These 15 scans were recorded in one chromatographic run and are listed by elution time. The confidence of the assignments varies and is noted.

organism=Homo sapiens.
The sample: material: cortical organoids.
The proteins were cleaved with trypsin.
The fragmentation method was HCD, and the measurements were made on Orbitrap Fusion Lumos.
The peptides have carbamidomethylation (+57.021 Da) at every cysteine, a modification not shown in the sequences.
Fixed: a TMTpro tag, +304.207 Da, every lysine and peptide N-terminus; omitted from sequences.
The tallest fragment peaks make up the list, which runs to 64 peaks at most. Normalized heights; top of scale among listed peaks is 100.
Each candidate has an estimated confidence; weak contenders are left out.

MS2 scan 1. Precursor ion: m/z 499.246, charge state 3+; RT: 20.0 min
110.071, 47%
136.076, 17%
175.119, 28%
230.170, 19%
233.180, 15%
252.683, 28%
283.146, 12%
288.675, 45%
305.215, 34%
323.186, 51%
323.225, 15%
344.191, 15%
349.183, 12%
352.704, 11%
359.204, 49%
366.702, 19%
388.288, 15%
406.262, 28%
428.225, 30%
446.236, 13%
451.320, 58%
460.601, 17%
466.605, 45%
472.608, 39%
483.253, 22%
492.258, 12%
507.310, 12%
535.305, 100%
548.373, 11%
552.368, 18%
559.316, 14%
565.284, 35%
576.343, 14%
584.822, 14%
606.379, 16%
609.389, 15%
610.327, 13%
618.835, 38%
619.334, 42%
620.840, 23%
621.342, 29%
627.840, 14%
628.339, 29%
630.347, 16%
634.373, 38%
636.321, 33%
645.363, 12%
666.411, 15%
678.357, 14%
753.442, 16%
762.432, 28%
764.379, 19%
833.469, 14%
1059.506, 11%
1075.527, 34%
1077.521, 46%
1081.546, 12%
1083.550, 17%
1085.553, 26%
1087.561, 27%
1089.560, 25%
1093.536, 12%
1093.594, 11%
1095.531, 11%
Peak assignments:
imm H	110.071
y(1)	175.119
y(5)-H3PO4²⁺	283.146
cleaved tag	305.215
y(3)	359.204
b(1)	406.262
y(4)-H3PO4	428.225
a(2)	507.310
b(2)	535.305
y(5)-H3PO4	565.284
a(3)	606.379
b(3)	634.373
y(6)-H3PO4	636.321
b(4)	762.432
y(7)-H3PO4	764.379
b(5)	833.469
Best hit: TEVQAHS[Phospho]PSR (prob. 0.99)
Elemental formula: C53[13C]7H100N17[15N]2O23P
Measured neutral mass: 1494.716 Da

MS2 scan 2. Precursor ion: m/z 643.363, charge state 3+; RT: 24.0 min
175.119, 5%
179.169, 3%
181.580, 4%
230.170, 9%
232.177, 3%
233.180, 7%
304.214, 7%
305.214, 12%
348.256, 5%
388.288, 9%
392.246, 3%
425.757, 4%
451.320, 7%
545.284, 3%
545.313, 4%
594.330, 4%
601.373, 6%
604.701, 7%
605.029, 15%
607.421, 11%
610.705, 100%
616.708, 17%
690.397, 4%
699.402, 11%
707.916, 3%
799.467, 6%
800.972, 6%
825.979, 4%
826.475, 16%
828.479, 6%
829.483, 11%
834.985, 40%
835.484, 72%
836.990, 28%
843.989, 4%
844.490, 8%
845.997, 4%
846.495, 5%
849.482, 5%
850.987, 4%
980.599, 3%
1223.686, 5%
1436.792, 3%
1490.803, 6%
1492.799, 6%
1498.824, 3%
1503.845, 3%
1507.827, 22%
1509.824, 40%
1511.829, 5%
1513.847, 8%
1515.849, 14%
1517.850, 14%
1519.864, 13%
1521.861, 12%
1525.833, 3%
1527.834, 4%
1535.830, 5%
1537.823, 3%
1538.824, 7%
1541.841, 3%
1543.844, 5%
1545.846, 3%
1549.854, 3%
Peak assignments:
y(2)²⁺	304.214
cleaved tag	305.214
b(1)	392.246
y(4)²⁺	425.757
y(1)	451.320
y(2)	607.421
precursor-H3PO4³⁺	610.705
b(7)-H3PO4²⁺	690.397
b(4)-H3PO4	980.599
b(6)-H3PO4	1223.686
Best hit: SSKS[Phospho]QDRK (prob. 0.50); else SS[Phospho]KSQDRK (prob. 0.45)
The peaks do not settle the modification site.
Measured neutral mass: 1927.067 Da

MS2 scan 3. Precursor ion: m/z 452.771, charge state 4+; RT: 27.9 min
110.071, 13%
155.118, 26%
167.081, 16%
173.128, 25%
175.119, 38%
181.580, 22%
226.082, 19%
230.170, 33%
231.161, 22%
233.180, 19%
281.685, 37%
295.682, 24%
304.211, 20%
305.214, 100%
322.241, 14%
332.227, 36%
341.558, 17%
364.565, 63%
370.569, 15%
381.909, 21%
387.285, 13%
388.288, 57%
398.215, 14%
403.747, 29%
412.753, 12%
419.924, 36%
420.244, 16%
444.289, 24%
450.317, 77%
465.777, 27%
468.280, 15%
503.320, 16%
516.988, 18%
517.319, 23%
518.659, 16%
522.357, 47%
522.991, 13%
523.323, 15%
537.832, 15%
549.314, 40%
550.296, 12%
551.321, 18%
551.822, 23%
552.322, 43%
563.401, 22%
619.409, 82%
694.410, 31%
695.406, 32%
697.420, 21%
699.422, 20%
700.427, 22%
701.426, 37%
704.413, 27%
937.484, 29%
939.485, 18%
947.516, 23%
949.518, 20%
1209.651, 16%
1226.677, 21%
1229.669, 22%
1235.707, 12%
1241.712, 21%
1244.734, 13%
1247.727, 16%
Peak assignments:
b(1)²⁺	231.161
b(2)²⁺	295.682
cleaved tag	305.214
b(3)³⁺	341.558
b(3)-NH3²⁺	503.320
y(2)	522.357
y(3)	619.409
Best hit: REKS[Phospho]PAK (prob. 0.90)
Elemental formula: C58[13C]21H138N15[15N]6O23P
Measured neutral mass: 1807.055 Da

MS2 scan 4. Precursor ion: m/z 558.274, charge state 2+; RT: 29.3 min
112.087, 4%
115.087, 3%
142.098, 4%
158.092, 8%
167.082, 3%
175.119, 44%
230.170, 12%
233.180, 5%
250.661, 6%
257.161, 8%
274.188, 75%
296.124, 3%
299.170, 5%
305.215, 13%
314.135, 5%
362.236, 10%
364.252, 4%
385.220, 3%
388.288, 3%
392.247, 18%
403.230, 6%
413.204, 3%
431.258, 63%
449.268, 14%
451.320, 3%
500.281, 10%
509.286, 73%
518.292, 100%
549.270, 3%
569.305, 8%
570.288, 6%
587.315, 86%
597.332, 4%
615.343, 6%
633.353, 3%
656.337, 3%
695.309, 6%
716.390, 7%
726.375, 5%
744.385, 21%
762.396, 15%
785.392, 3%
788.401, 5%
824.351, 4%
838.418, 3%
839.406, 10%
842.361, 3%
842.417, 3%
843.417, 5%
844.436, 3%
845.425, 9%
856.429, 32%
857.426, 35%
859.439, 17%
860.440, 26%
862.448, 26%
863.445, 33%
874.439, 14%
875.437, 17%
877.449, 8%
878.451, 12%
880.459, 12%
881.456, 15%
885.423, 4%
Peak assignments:
imm R-NH3	112.087
y(1)-NH3	158.092
y(1)	175.119
y(2)-NH3	257.161
y(2)	274.188
PSE-H2O internal	296.124
cleaved tag	305.215
PSE internal	314.135
b(1)	362.236
y(3)-H2O	385.220
y(3)	403.230
PSEV internal	413.204
b(2)-H3PO4	431.258
precursor-H3PO4²⁺	509.286
precursor-H2O²⁺	549.270
y(5)-H2O	569.305
y(5)-NH3	570.288
y(5)	587.315
b(4)-H3PO4	615.343
y(6)-H3PO4	656.337
b(4)-H2O	695.309
b(5)-H3PO4	744.385
b(5)-H2O	824.351
b(5)	842.361
Best hit: GS[Phospho]PSEVR (prob. 0.99)
Elemental formula: C37[13C]7H76N11[15N]2O18P
Measured neutral mass: 1114.533 Da

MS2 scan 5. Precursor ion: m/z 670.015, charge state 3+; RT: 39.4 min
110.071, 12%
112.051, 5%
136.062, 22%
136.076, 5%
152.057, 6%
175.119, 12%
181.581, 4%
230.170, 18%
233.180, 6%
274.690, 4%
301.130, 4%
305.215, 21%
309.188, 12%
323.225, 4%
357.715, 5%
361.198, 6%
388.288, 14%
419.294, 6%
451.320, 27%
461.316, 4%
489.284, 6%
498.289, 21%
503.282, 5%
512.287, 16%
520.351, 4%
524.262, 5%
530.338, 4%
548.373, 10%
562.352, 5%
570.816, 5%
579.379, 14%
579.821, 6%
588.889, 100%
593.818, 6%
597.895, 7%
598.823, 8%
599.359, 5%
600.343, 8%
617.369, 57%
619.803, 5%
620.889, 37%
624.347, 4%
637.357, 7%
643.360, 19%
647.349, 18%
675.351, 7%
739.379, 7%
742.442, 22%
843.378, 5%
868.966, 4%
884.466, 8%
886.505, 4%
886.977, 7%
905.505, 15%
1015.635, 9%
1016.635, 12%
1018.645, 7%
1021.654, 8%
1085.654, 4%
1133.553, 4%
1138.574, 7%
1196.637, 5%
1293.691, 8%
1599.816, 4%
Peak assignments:
imm H	110.071
imm Y	136.076
cleaved tag	305.215
b(3)-H3PO4²⁺	309.188
b(4)-H3PO4²⁺	357.715
y(1)	451.320
b(1)	461.316
b(7)-H3PO4²⁺	503.282
a(2)	520.351
b(2)-H2O	530.338
y(2)-NH3	562.352
y(2)	579.379
y(7)²⁺	598.823
b(3)-H3PO4	617.369
precursor-H3PO4³⁺	637.357
y(8)²⁺	647.349
y(3)	742.442
y(4)	905.505
y(7)	1196.637
y(8)	1293.691
Best hit: RSS[Phospho]PPGHYYQK (prob. 0.95); else RS[Phospho]SPPGHYYQK (prob. 0.05)
The peaks do not settle the modification site.
Elemental formula: C75[13C]14H137N20[15N]4O26P
Measured neutral mass: 2007.023 Da

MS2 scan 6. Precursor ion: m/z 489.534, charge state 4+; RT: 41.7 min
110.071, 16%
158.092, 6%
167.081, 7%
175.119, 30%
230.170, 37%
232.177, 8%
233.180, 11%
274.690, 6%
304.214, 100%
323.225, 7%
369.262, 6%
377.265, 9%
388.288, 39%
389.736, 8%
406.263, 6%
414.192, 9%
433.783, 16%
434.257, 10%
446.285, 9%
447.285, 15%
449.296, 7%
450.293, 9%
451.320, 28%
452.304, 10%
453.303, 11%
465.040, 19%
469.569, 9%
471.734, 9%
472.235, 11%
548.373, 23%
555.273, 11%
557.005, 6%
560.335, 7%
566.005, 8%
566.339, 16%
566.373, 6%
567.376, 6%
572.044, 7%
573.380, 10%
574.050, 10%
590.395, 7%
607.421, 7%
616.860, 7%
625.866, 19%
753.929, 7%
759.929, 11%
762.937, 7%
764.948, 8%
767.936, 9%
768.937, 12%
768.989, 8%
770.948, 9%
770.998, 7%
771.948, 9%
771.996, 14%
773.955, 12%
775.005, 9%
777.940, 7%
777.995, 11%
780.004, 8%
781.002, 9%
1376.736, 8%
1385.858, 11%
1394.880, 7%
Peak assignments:
y(1)-NH3	158.092
y(1)	175.119
y(2)²⁺	304.214
a(1)	406.263
b(2)²⁺	433.783
b(1)	434.257
precursor-H3PO4⁴⁺	465.040
y(2)-NH3	590.395
y(2)	607.421
b(6)-H3PO4²⁺	625.866
Best hit: EKSS[Phospho]LDKR (prob. 0.55); else EKS[Phospho]SLDKR (prob. 0.40)
The peaks do not settle the modification site.
Measured neutral mass: 1954.107 Da

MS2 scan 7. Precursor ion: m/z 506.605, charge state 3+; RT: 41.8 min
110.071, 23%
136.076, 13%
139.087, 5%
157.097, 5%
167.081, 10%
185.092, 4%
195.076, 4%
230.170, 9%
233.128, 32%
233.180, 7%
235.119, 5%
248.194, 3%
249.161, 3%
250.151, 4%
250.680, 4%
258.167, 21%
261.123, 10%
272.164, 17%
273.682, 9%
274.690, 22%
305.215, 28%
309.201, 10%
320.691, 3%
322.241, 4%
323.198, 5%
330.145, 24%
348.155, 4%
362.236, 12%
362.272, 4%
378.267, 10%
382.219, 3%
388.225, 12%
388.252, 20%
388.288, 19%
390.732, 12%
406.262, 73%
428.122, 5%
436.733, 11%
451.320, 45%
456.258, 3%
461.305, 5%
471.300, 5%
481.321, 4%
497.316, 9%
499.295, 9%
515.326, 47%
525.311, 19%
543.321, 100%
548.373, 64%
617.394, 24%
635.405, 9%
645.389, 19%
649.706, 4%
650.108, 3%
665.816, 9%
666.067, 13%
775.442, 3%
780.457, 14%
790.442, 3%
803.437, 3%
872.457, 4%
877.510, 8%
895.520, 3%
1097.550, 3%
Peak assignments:
imm H	110.071
imm Y	136.076
PY-CO internal	233.128
HP internal	235.119
PY internal	261.123
b(2)²⁺	272.164
y(2)²⁺	274.690
cleaved tag	305.215
y(3)-H3PO4²⁺	309.201
b(3)²⁺	320.691
a(1)	378.267
y(4)-H3PO4²⁺	390.732
b(1)	406.262
PYS[Phospho] internal	428.122
b(5)-H3PO4²⁺	436.733
y(1)	451.320
a(2)	515.326
b(2)-H2O	525.311
b(2)	543.321
y(2)	548.373
y(3)-H3PO4	617.394
a(4)	775.442
y(4)-H3PO4	780.457
b(4)	803.437
b(5)-H3PO4	872.457
y(5)-H3PO4	877.510
Best hit: THPYS[Phospho]PK (prob. 0.99)
Elemental formula: C54[13C]14H107N12[15N]4O20P
Measured neutral mass: 1516.793 Da

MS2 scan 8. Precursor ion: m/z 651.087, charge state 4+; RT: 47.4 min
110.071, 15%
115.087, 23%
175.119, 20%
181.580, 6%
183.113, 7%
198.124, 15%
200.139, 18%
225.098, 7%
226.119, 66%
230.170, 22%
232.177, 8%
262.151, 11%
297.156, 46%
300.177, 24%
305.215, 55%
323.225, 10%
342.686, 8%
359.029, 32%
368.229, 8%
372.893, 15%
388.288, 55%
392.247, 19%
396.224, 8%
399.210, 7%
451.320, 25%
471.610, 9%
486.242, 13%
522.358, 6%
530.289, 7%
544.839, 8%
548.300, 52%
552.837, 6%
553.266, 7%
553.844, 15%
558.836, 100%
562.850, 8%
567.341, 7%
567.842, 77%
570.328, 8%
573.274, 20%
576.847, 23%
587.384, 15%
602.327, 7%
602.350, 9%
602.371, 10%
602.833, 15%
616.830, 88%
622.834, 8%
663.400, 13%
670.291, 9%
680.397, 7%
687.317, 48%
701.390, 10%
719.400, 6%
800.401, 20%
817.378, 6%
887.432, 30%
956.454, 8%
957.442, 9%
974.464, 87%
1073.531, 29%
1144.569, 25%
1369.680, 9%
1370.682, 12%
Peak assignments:
imm H	110.071
y(1)	175.119
PQ-CO internal	198.124
SH internal	225.098
PQ internal	226.119
y(2)	262.151
PQA internal	297.156
cleaved tag	305.215
b(1)	392.247
PQAV internal	396.224
y(3)	399.210
y(4)	486.242
b(3)-H3PO4	548.300
b(6)-H3PO4²⁺	567.842
y(5)	573.274
PGK internal	587.384
b(6)²⁺	616.830
y(6)-NH3	670.291
b(8)-H3PO4²⁺	680.397
y(6)	687.317
y(7)	800.401
y(8)	887.432
y(9)-H2O	956.454
y(9)-NH3	957.442
y(9)	974.464
y(10)	1073.531
y(11)	1144.569
y(13)	1369.680
y(13) isotope	1370.682
Best hit: SSS[Phospho]PGKPQAVSSLNSSHSR (prob. 0.70); else SS[Phospho]SPGKPQAVSSLNSSHSR (prob. 0.30)
The peaks do not settle the modification site.
Measured neutral mass: 2600.319 Da

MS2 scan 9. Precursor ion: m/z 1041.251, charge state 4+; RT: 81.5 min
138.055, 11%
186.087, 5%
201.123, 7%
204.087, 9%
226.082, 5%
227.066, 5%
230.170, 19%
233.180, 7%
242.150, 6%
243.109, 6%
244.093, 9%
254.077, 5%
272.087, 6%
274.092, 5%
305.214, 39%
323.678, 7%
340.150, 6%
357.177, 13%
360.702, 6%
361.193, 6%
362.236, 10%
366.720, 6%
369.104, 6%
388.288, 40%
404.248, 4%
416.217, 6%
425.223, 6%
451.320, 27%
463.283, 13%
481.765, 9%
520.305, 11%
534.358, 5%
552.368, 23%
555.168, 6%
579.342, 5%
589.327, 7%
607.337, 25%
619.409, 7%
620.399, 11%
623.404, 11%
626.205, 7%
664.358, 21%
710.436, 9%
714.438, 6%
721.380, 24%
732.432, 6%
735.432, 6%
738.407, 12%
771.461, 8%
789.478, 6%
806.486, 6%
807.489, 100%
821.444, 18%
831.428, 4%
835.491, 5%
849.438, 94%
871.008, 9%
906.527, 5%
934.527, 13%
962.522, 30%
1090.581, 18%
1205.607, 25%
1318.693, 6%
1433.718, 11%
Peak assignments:
GQ internal	186.087
QL internal	242.150
QN internal	243.109
QD internal	244.093
cleaved tag	305.214
LQD internal	357.177
b(1)	362.236
y(5)²⁺	404.248
y(1)	451.320
b(2)	463.283
b(3)	520.305
y(2)-H2O	534.358
y(2)	552.368
a(4)	579.342
b(4)-H2O	589.327
b(4)	607.337
y(6)²⁺	620.399
y(3)	623.404
b(5)	664.358
y(4)	710.436
y(8)²⁺	714.438
b(6)	721.380
NSTK internal	735.432
y(9)²⁺	771.461
y(5)-H2O	789.478
y(5)	807.489
a(7)	821.444
b(7)-H2O	831.428
y(10)²⁺	835.491
b(7)	849.438
y(11)²⁺	871.008
y(12)²⁺	906.527
a(8)	934.527
b(8)	962.522
b(9)	1090.581
b(10)	1205.607
b(11)	1318.693
b(12)	1433.718
Best hit: GTGSGGQLQDLDCS[Phospho]SSDDEGAAQNSTKPSATK (prob. 0.35); else GTGSGGQLQDLDCSS[Phospho]SDDEGAAQNSTKPSATK (prob. 0.30); else GTGSGGQLQDLDCSSS[Phospho]DDEGAAQNSTKPSATK (prob. 0.30)
The peaks do not settle the modification site.
Measured neutral mass: 4160.975 Da

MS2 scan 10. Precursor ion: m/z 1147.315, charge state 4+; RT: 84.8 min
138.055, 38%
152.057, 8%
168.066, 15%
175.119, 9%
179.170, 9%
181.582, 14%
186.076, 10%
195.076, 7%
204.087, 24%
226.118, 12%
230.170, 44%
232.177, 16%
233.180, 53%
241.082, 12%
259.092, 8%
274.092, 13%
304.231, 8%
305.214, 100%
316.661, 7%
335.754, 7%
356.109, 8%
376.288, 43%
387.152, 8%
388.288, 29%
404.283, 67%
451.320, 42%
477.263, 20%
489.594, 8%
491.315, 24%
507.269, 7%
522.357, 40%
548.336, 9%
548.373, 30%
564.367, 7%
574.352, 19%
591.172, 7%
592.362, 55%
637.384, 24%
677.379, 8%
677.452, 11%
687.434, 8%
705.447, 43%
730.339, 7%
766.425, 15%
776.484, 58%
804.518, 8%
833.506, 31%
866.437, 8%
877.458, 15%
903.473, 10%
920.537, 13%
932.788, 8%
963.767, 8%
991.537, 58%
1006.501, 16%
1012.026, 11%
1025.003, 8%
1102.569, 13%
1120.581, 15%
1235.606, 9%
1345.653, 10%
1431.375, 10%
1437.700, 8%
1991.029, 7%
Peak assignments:
PQ internal	226.118
EE-H2O internal	241.082
EE internal	259.092
cleaved tag	305.214
a(1)	376.288
b(1)	404.283
y(1)	451.320
b(2)	491.315
y(2)	522.357
a(3)	564.367
b(3)-H2O	574.352
b(3)	592.362
y(3)	637.384
KED internal	677.379
a(4)	677.452
b(4)-H2O	687.434
b(4)	705.447
y(4)	766.425
b(5)	776.484
b(6)	833.506
y(5)-NH3	877.458
PEKED internal	903.473
y(6)	991.537
y(12)²⁺	1012.026
y(7)-H2O	1102.569
y(7)	1120.581
y(8)	1235.606
Best hit: VSTLAGPS[Phospho]SDDENEEESKPEKEDEPQEDAK (prob. 0.40); else VSTLAGPSS[Phospho]DDENEEESKPEKEDEPQEDAK (prob. 0.30); else VSTLAGPSSDDENEEES[Phospho]KPEKEDEPQEDAK (prob. 0.15)
The peaks do not settle the modification site.
Measured neutral mass: 4585.231 Da

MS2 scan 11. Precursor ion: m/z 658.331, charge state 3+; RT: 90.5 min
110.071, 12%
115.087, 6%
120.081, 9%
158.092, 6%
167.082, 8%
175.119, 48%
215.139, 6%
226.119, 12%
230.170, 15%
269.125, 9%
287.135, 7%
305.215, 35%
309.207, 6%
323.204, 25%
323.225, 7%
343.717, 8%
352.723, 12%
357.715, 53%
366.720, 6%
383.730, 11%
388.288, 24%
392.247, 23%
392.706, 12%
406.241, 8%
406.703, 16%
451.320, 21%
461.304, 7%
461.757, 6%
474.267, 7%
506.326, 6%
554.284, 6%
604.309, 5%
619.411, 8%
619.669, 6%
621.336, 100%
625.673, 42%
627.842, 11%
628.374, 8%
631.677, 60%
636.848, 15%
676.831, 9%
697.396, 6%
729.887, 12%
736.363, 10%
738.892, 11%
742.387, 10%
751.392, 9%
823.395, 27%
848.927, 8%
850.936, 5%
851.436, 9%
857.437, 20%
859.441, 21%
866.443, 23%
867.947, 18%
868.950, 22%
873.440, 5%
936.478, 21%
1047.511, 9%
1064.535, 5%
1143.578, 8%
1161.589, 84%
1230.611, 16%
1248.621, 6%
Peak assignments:
imm F	120.081
y(1)-NH3	158.092
y(1)	175.119
PQ internal	226.119
y(2)-NH3	287.135
cleaved tag	305.215
b(3)²⁺	323.204
b(4)-H3PO4²⁺	357.715
b(1)	392.247
b(5)-H3PO4²⁺	406.241
b(4)²⁺	406.703
a(2)	461.304
y(4)	474.267
y(5)-NH3	604.309
y(5)	621.336
precursor-H3PO4³⁺	625.673
b(9)-H3PO4²⁺	627.842
b(3)-NH3	628.374
b(9)²⁺	676.831
b(11)-H3PO4²⁺	729.887
y(6)	736.363
y(13)-H3PO4²⁺	742.387
y(7)	823.395
y(8)	936.478
y(9)-NH3	1047.511
y(9)	1064.535
y(10)-H2O	1143.578
y(10)	1161.589
y(11)-H3PO4	1230.611
Best hit: SPRS[Phospho]PQLSDFGLER (prob. 0.99)
Elemental formula: C76[13C]7H135N22[15N]2O29P
Measured neutral mass: 1971.971 Da

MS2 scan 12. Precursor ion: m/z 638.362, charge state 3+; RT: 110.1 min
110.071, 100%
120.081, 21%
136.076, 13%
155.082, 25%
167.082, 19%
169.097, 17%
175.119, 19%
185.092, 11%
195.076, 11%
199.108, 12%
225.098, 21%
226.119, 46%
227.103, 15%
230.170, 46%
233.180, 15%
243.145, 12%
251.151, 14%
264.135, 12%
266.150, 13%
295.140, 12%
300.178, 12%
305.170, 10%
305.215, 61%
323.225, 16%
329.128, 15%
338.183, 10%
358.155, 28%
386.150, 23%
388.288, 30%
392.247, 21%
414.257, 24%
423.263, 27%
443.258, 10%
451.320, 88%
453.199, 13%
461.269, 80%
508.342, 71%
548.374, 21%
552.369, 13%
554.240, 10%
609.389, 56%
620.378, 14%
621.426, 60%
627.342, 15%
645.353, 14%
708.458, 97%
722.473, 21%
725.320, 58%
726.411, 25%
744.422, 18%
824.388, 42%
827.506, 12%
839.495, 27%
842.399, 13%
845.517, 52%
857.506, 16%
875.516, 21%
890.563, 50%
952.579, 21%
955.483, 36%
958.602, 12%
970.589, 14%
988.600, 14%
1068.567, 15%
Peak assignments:
imm H	110.071
PS-H2O internal	167.082
PS internal	185.092
HS internal	225.098
IH internal	251.151
cleaved tag	305.215
IHS internal	338.183
b(1)	392.247
y(5)-H2O²⁺	414.257
y(5)²⁺	423.263
y(1)	451.320
b(2)-H3PO4	461.269
y(2)	508.342
y(3)	621.426
b(4)-H3PO4	645.353
y(4)	708.458
b(4)-H2O	725.320
b(5)-H3PO4	744.422
b(5)-H2O	824.388
y(5)-H2O	827.506
b(5)	842.399
y(5)	845.517
b(6)-H3PO4	857.506
b(6)	955.483
y(6)	958.602
b(7)-H3PO4	970.589
b(7)	1068.567
Best hit: SS[Phospho]PSVLIHSLGK (prob. 0.98)
Elemental formula: C70[13C]14H144N17[15N]4O26P
Measured neutral mass: 1912.064 Da

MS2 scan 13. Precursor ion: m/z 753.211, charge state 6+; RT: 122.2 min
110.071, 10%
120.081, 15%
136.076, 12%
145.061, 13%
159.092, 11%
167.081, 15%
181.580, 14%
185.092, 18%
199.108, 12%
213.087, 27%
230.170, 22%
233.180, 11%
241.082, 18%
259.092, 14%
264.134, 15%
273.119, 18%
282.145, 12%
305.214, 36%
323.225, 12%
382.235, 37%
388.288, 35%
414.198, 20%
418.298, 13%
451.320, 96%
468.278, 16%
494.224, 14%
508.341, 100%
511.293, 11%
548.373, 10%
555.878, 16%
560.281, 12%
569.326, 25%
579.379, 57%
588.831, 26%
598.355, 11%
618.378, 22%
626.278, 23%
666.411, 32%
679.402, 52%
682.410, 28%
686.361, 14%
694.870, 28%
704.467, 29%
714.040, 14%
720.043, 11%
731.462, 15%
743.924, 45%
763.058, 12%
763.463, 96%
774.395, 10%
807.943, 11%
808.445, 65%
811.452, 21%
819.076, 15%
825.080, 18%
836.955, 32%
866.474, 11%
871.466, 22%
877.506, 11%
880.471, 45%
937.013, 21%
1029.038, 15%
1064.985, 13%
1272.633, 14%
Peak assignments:
imm Y	136.076
SG internal	145.061
PS-H2O internal	167.081
PS internal	185.092
PT internal	199.108
PD internal	213.087
EE-H2O internal	241.082
EE internal	259.092
SGQ internal	273.119
cleaved tag	305.214
y(5)²⁺	382.235
PTTN internal	414.198
y(1)	451.320
b(1)	468.278
y(2)	508.341
b(2)	569.326
y(3)	579.379
y(9)²⁺	588.831
PDPTTN internal	626.278
y(4)	666.411
b(6)²⁺	679.402
b(3)	682.410
y(11)-NH3²⁺	686.361
y(11)²⁺	694.870
b(7)²⁺	743.924
y(5)	763.463
b(8)²⁺	808.445
b(4)	811.452
b(9)²⁺	836.955
b(10)-H3PO4²⁺	871.466
y(6)	877.506
b(13)-H3PO4²⁺	1029.038
b(18)-H3PO4²⁺	1272.633
Best hit: YTLENKEEGS[Phospho]LSDTEADAVSGQLPDPTTNPSAGK (prob. 0.45); else YTLENKEEGSLSDTEADAVS[Phospho]GQLPDPTTNPSAGK (prob. 0.30); else YTLENKEEGSLS[Phospho]DTEADAVSGQLPDPTTNPSAGK (prob. 0.20)
The peaks do not settle the modification site.
Measured neutral mass: 4513.222 Da

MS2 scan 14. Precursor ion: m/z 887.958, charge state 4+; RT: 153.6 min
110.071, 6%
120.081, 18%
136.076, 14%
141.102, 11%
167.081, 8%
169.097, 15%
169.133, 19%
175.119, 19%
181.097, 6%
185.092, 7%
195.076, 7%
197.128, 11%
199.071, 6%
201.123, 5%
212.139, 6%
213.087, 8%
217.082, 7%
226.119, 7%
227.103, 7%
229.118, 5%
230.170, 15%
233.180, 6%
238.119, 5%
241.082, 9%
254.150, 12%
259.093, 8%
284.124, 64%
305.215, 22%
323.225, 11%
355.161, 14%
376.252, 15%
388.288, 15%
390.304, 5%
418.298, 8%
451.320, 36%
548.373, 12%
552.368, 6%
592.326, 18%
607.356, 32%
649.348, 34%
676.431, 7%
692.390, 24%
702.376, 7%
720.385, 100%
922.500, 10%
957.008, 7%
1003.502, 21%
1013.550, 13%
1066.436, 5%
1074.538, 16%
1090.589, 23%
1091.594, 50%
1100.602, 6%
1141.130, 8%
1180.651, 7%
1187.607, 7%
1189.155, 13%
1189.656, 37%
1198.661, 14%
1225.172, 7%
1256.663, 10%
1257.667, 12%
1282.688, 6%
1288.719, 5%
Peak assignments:
imm F	120.081
imm Y	136.076
y(1)	175.119
GAP internal	226.119
PVG internal	254.150
PAD internal	284.124
cleaved tag	305.215
APAD internal	355.161
b(1)	376.252
b(3)	592.326
y(5)	607.356
b(4)	649.348
a(5)	692.390
b(5)-H2O	702.376
b(5)	720.385
y(8)	922.500
b(8)	1003.502
b(9)	1074.538
y(10)	1090.589
y(23)-H3PO4²⁺	1189.155
y(23)-H3PO4²⁺ isotope	1189.656
y(12)-H3PO4	1256.663
y(12)-H3PO4 isotope	1257.667
Best hit: ATDGAPADAPVGVLGRPFPTPS[Phospho]PASLDVYVAR (prob. 0.75); else ATDGAPADAPVGVLGRPFPT[Phospho]PSPASLDVYVAR (prob. 0.15)
The peaks do not settle the modification site.
Measured neutral mass: 3547.803 Da

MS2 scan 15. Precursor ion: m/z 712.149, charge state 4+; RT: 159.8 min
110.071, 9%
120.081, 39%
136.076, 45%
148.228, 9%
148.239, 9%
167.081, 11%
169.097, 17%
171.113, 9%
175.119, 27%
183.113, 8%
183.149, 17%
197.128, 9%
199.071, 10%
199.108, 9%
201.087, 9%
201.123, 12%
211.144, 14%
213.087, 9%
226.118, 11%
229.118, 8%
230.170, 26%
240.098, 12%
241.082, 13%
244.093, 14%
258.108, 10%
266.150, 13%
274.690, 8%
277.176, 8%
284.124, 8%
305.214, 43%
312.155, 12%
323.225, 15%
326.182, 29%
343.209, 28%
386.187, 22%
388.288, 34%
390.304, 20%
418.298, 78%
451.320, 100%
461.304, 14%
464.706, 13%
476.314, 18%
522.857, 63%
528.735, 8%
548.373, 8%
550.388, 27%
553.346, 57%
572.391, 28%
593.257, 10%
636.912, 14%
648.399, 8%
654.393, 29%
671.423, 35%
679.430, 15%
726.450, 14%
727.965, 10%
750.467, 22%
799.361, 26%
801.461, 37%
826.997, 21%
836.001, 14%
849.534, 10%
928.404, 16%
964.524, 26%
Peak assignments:
imm F	120.081
imm Y	136.076
PA internal	169.097
TP-CO internal	171.113
y(1)	175.119
SL-H2O internal	183.113
PI-CO internal	183.149
TP internal	199.108
SL internal	201.123
PI internal	211.144
VE internal	229.118
y(5)²⁺	277.176
cleaved tag	305.214
y(3)-NH3	326.182
y(3)	343.209
a(1)	390.304
b(1)	418.298
b(4)²⁺	522.857
y(5)	553.346
b(5)²⁺	572.391
b(6)²⁺	636.912
y(6)	654.393
b(7)-H3PO4²⁺	671.423
b(8)-H3PO4²⁺	727.965
y(7)	801.461
b(10)-H3PO4²⁺	836.001
y(8)	964.524
Best hit: LPPKVES[Phospho]LESLYFTPIPAR (prob. 0.98)
Elemental formula: C118[13C]14H212N25[15N]4O37P
Measured neutral mass: 2844.567 Da